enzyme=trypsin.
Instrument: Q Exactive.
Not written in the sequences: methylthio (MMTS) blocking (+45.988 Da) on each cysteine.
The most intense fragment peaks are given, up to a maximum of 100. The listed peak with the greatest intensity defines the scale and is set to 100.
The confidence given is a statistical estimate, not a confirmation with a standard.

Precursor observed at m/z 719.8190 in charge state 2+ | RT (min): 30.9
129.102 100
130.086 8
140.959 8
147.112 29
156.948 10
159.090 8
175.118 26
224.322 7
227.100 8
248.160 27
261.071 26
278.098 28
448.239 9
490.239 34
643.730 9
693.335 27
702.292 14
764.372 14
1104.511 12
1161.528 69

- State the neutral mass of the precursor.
  A neutral mass of 1437.623 Da follows from (m/z − 1.00728) × 2.

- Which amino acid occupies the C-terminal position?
  Lysine, written K.

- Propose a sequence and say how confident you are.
  CKGPENAGSTAETK
Estimated probability: 99%

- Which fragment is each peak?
  147.112	y1
248.160	y2
448.239	y4
693.335	y7
764.372	y8
1104.511	y11
1161.528	y12
278.098	b2
129.102	y1-H2O
130.086	y1-NH3
261.071	b2-NH3
227.100	PE internal

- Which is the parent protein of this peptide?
  ADP-ribosylation factor guanine nucleotide-exchange factor SEC7 (SEC7, P11075), residues 51 to 64.